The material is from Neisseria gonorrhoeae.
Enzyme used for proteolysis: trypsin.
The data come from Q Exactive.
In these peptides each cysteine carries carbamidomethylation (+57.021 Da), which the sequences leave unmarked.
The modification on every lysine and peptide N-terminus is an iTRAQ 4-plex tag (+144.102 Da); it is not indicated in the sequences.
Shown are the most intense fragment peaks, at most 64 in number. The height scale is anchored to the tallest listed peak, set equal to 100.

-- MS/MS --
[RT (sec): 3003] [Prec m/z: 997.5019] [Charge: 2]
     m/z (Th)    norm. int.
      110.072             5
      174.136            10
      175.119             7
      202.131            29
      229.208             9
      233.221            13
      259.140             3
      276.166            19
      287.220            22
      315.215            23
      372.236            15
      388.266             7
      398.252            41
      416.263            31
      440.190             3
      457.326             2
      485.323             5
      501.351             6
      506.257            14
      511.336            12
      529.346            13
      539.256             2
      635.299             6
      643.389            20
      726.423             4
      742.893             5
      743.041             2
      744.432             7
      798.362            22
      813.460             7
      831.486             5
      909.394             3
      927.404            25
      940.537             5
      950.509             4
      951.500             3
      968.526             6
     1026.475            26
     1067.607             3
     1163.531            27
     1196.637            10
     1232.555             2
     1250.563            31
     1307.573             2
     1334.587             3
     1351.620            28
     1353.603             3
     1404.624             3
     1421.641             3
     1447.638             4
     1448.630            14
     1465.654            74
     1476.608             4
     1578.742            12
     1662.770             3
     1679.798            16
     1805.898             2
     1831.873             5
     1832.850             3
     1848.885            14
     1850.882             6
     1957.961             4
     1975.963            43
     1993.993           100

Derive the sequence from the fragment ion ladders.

Precursor (2+) at m/z 997.5019: neutral mass 1992.989 Da.

In the y series, reading runs from the C-terminus and begins at water plus a proton (19.018):
y1 175.119: +156.101 = R
y2 276.166: +101.047 = T
y4 506.257: +230.091 = possibly E + T, or M + V (order not shown)
y5 635.299: +129.042 = E
y6 798.362: +163.063 = Y
y7 927.404: +129.042 = E
y8 1026.475: +99.071 = V
y9 1163.531: +137.056 = H
y10 1250.563: +87.032 = S
y11 1351.620: +101.057 = T
y12 1465.654: +114.034 = N
y13 1578.742: +113.088 = L/I
y14 1679.798: +101.056 = T
MH+ exceeds the last y ion by 314.20, corresponding to possibly A + V, or G + L/I, after taking off the terminal +144.10 (order not shown)

b series read N-terminus first; origin at a proton (1.007):
b1 202.131: +201.124 = G with the terminal +144.10
b2 315.215: +113.084 = L/I
b3 416.263: +101.048 = T
b4 529.346: +113.083 = L/I
b5 643.389: +114.043 = N
b6 744.432: +101.043 = T
b8 968.526: +224.094 = possibly H + S (order not shown)
b10 1196.637: +228.111 = possibly D + L/I, or E + V, or M + P (order not shown)

Putting the steps together: GLTLNTSHVEYE<gap 230.091>TR. This is not a full sequence. Any L could be I.

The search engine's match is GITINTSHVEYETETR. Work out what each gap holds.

230.091 = TE (calculated 230.090)
Total: 1992.987 Da calculated, 1992.989 Da from the precursor.

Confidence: confident
Ion assignments: 110.072 H immonium | 174.136 a1 | 175.119 y1 | 202.131 b1 | 259.140 y2-NH3 | 276.166 y2 | 287.220 a2 | 315.215 b2 | 388.266 a3 | 398.252 b3-H2O | 416.263 b3 | 440.190 internal NTSH | 501.351 a4 | 506.257 y4 | 511.336 b4-H2O | 529.346 b4 | 635.299 y5 | 643.389 b5 | 726.423 b6-H2O | 744.432 b6 | 798.362 y6 | 813.460 b7-H2O | 909.394 y7-H2O | 927.404 y7 | 940.537 a8 | 950.509 b8-H2O | 951.500 b8-NH3 | 968.526 b8 | 1026.475 y8 | 1163.531 y9 | 1196.637 b10 | 1232.555 y10-H2O | 1250.563 y10 | 1334.587 y11-NH3 | 1351.620 y11 | 1447.638 y12-H2O | 1448.630 y12-NH3 | 1465.654 y12 | 1578.742 y13 | 1662.770 y14-NH3 | 1679.798 y14 | 1993.993 prec